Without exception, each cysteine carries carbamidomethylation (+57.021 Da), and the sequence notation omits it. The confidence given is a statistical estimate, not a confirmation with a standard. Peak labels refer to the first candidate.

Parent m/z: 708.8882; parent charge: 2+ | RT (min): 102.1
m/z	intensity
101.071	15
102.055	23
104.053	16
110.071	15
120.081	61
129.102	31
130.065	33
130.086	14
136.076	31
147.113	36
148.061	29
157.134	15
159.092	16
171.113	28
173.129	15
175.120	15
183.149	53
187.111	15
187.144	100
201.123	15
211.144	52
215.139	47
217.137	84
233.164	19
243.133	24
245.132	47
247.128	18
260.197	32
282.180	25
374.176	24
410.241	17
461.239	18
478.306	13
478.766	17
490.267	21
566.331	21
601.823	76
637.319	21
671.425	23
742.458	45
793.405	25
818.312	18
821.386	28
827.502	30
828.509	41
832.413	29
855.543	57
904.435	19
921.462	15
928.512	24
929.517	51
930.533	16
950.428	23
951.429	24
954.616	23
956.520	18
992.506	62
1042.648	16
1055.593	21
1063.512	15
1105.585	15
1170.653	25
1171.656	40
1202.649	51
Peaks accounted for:
  148.06 y1 +E
  247.13 y2 +V
  637.32 y5 +KFD
  793.41 y7 +GV
  921.46 y8 +Q
  461.24 y8 2+
  992.51 y9 +A
  1105.59 y10 +L
  1202.65 y11 +P
  601.82 y11 2+
  215.14 b2 +TL
  1170.65 b11
  904.44 y8-NH3
  478.31 b5-H2O
  187.14 a2
  282.18 int PLA
  410.24 int PLAQ
  490.27 int VKFD
  566.33 int PLAQGV
  101.07 Q immonium
  102.06 E immonium
  120.08 F immonium
Proposed peptide: TLPLAQGVKFDVE (near certain, 99%)
Modifications: none
Elemental formula: C65H105N15O20
Monoisotopic mass: 1415.7660 Da
Error: -3.0 ppm
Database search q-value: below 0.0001
Order not shown by the fragments: T1-L2, G7-V8, K9-D11
Likely interfering peptide: VDGDSESQVAAIESCIADGAK, charge 3, m/z 707.99; its peaks: y1 147.11, b8 818.31, y8 821.39, y9 950.43, y10 1063.51

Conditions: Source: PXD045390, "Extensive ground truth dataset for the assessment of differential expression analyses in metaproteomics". enzyme=trypsin. Mass spectrometer: Orbitrap Exploris 480. Fragmentation method: HCD.